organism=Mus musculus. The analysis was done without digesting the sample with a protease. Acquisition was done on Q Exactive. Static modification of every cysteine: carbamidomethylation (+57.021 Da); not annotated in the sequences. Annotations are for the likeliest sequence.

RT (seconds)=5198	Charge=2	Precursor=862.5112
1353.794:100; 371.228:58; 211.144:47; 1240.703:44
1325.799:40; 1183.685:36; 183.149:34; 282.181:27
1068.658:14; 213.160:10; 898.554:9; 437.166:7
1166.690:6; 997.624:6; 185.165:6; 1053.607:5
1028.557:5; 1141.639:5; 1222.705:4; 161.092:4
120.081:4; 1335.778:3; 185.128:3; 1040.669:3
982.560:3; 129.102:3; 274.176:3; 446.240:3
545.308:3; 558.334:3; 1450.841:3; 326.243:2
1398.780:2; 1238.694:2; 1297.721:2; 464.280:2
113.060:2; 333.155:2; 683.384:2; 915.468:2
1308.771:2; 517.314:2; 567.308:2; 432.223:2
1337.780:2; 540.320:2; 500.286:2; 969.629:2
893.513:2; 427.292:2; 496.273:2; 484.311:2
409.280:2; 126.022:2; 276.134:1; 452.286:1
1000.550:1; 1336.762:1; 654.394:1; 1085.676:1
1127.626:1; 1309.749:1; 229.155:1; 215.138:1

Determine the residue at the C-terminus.
A = alanine.

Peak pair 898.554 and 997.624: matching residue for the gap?
Gap 99.070: valine (V), residue mass 99.068.

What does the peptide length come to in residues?
It has 17 residues.

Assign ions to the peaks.
161.092 [y2] | 274.176 [y3] | 371.228 [y4] | 484.311 [y5] | 982.560 [y10] | 1053.607 [y11] | 1166.690 [y12] | 1297.721 [y13] | 1398.780 [y14] | 213.160 [b2] | 326.243 [b3] | 427.292 [b4] | 558.334 [b5] | 898.554 [b8] | 997.624 [b9] | 1068.658 [b10] | 1183.685 [b11] | 1240.703 [b12] | 1353.794 [b13] | 1450.841 [b14] | 409.280 [b4-H2O] | 540.320 [b5-H2O] | 1222.705 [b12-H2O] | 1335.778 [b13-H2O] | 1336.762 [b13-NH3] | 185.165 [a2] | 969.629 [a9] | 1040.669 [a10] | 1325.799 [a13] | 183.149 [LP-CO internal] | 185.128 [IA internal] | 211.144 [LP internal] | 215.138 [LT internal] | 282.181 [PLA internal]

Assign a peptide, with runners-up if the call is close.
  VLLTMIARVADGLPLAA [firm]

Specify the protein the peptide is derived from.
Vesicle-trafficking protein SEC22b (Sec22b, O08547), residues 2 to 18.

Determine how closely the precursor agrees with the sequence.
Taking 862.5106 as the calculated m/z, the error equals +0.7 ppm.

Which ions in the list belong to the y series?
y2, y3, y4, y5, y10, y11, y12, y13 and y14.